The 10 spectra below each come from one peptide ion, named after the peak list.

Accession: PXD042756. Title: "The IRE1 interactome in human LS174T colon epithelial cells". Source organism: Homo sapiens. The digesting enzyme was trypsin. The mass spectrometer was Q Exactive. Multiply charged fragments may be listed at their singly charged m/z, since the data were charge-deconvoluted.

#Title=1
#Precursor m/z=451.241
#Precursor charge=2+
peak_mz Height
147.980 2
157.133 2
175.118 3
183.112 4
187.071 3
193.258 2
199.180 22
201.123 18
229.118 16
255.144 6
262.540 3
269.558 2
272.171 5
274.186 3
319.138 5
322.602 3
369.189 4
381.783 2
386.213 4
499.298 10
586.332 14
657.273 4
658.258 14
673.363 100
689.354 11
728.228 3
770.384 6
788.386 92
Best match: IDSSINPR
Posterior probability: 99%
Peak labels:
175.118  y1
272.171  y2
386.213  y3
499.298  y4
586.332  y5
673.363  y6
788.386  y7
229.118  b2
255.144  y2-NH3
369.189  y3-NH3
770.384  y7-H2O
201.123  a2

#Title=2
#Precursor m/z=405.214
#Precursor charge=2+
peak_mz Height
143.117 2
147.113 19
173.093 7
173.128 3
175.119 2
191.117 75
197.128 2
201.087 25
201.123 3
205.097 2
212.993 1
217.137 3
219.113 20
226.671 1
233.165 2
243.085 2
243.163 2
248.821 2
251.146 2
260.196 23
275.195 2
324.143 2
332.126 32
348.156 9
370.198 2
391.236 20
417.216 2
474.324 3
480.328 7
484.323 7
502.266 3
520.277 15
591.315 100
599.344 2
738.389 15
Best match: AFAEMLK
Posterior probability: 99%
Peak labels:
147.113  y1
260.196  y2
391.236  y3
520.277  y4
591.315  y5
738.389  y6
219.113  b2
502.266  y4-H2O
191.117  a2
173.093  int AE-CO
201.087  int AE
332.126  int AEM
348.156  int FAE

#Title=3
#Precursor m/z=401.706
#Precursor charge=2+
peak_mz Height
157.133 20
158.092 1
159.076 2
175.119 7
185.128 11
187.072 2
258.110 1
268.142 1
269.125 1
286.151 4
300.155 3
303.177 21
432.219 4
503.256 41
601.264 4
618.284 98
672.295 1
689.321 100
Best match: IADAEQR
Posterior probability: 99%
Peak labels:
175.119  y1
303.177  y2
432.219  y3
503.256  y4
618.284  y5
689.321  y6
185.128  b2
300.155  b3
158.092  y1-NH3
286.151  y2-NH3
672.295  y6-NH3
157.133  a2
159.076  int AD-CO
187.072  int AD
258.110  int EQ

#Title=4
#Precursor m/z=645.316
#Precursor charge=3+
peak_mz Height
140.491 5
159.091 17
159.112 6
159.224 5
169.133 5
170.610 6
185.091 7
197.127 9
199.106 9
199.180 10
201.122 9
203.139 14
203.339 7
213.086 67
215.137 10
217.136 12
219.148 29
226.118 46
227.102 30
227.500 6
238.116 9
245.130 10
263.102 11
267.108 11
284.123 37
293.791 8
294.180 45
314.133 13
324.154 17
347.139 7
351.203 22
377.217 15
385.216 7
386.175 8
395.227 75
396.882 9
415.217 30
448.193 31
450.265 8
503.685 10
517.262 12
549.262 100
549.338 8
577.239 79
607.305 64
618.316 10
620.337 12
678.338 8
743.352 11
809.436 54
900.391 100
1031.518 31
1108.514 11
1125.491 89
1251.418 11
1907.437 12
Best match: YFHEPPEPQPPVTPDAL
Posterior probability: 90%
Peak labels:
203.139  y2
415.217  y4
809.436  y8
448.193  b3
577.239  b4
386.175  b6^2
900.391  b7
1125.491  b9
284.123  int PDA
294.180  int PPV
314.133  int TPD
324.154  int EPP
395.227  int PPVT
549.262  int PPEPQ
607.305  int PPVTPD
620.337  int PQPPVT

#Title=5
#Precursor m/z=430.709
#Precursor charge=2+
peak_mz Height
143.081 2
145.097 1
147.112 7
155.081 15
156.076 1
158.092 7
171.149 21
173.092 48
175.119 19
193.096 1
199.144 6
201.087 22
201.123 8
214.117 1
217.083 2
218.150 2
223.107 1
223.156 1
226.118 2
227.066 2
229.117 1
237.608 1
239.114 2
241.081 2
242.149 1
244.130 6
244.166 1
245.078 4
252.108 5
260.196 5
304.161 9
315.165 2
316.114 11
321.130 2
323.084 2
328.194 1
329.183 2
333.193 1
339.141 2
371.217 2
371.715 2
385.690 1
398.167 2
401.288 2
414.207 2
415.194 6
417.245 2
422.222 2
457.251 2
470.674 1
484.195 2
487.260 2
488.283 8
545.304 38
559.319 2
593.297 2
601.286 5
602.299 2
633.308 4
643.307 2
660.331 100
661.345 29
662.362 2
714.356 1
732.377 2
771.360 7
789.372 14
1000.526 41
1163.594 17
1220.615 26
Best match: AEDIQER
Posterior probability: 98%
Peak labels:
175.119  y1
304.161  y2
545.304  y4
660.331  y5
789.372  y6
201.087  b2
316.114  b3
158.092  y1-NH3
414.207  y3-H2O
415.194  y3-NH3
643.307  y5-NH3
771.360  y6-H2O
173.092  a2
201.123  int DI-CO
217.083  int ED-CO
227.066  int ED-H2O
229.117  int DI
242.149  int IQ
245.078  int ED

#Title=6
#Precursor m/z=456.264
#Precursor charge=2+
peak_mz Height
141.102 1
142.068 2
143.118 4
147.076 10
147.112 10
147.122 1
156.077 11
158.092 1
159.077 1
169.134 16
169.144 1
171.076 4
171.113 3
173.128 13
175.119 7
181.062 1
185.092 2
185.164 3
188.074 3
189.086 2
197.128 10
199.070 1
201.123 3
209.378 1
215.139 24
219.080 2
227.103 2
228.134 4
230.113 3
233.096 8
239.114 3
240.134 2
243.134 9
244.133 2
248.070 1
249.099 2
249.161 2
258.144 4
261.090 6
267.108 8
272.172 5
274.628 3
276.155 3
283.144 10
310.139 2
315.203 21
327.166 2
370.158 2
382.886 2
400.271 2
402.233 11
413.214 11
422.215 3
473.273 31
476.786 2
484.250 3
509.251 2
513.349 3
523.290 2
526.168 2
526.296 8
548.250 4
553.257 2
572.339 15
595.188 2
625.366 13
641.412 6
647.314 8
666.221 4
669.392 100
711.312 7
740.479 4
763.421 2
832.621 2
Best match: LEPVASPAK
Posterior probability: 99%
Peak labels:
147.112  y1
315.203  y3
402.233  y4
473.273  y5
572.339  y6
669.392  y7
243.134  b2
201.123  y2-NH3
228.134  y5-H2O^2
215.139  a2
143.118  int VA-CO
159.077  int AS
169.134  int PV-CO
171.113  int VA
185.092  int SP
197.128  int PV
227.103  int EP
240.134  int VAS-H2O
258.144  int VAS
327.166  int ASPA
523.290  int PVASPA

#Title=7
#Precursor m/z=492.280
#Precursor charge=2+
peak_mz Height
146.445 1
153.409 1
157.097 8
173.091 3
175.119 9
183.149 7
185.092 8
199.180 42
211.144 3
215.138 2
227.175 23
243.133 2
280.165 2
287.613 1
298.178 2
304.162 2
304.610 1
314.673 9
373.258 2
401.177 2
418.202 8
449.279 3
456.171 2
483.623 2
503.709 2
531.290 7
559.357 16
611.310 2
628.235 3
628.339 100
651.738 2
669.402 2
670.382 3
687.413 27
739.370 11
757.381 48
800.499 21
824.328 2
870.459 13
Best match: LLEPLNER
Posterior probability: 99%
Peak labels:
175.119  y1
304.162  y2
418.202  y3
531.290  y4
628.339  y5
314.673  y5^2
757.381  y6
870.459  y7
227.175  b2
401.177  y3-NH3
611.310  y5-NH3
739.370  y6-H2O
199.180  a2
183.149  int PL-CO
211.144  int PL
215.138  int LE-CO
243.133  int LE

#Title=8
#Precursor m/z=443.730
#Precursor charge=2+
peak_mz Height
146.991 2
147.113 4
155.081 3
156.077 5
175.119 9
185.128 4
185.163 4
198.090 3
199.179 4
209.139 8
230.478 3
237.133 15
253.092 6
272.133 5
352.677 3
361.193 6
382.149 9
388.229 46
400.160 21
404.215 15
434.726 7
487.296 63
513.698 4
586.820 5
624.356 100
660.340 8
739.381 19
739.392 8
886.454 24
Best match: FDHVVNR
Posterior probability: 99%
Peak labels:
175.119  y1
388.229  y3
487.296  y4
624.356  y5
739.381  y6
400.160  b3
272.133  y2-NH3
361.193  y6-H2O^2
382.149  b3-H2O
434.726  precursor-H2O^2
886.454  precursor
209.139  int HV-CO
237.133  int HV
253.092  int DH

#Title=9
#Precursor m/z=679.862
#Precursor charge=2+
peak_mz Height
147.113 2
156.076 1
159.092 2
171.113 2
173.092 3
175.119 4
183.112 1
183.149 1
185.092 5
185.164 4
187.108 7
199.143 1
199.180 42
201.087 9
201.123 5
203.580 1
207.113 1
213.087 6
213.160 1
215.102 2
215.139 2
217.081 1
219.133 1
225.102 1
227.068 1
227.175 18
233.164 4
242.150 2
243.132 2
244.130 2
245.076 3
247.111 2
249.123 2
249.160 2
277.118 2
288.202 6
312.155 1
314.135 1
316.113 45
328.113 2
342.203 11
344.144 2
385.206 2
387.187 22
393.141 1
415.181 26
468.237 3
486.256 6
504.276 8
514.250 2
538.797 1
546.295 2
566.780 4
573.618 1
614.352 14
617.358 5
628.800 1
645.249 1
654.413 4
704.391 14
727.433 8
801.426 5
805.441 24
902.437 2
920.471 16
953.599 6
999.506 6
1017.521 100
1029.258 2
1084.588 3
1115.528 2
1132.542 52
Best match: LIDPDTSLSELR
Posterior probability: 99%
Peak labels:
175.119  y1
288.202  y2
504.276  y4
617.358  y5
704.391  y6
805.441  y7
920.471  y8
1017.521  y9
1132.542  y10
566.780  y10^2
227.175  b2
342.203  b3
999.506  y9-H2O
1115.528  y10-NH3
199.180  a2
183.112  int SL-H2O
185.092  int DP-CO
201.123  int SL
213.087  int DP
215.139  int EL-CO
217.081  int DT
243.132  int EL
314.135  int PDT
328.113  int DPD
514.250  int PDTSL

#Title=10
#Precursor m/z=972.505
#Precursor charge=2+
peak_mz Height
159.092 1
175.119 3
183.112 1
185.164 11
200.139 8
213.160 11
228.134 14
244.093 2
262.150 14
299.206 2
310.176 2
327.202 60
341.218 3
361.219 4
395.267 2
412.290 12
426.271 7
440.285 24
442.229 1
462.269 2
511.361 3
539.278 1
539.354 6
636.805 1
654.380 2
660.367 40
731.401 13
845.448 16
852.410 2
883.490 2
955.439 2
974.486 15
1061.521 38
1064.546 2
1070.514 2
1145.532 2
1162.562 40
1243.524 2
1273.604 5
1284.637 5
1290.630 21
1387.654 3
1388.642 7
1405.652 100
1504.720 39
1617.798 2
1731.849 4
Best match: VINLVDQTSENAPTTVSR
Posterior probability: 99%
Peak labels:
175.119  y1
262.150  y2
361.219  y3
462.269  y4
660.367  y6
731.401  y7
845.448  y8
974.486  y9
1061.521  y10
1162.562  y11
1290.630  y12
1405.652  y13
1504.720  y14
1617.798  y15
1731.849  y16
213.160  b2
327.202  b3
440.285  b4
539.354  b5
654.380  b6
883.490  b8
1284.637  b12
1145.532  y11-NH3
1273.604  y12-NH3
636.805  y12-H2O^2
1387.654  y13-H2O
310.176  b3-NH3
185.164  a2
299.206  a3
412.290  a4
511.361  a5
200.139  int IN-CO
228.134  int IN
244.093  int DQ
341.218  int INL
442.229  int NLVD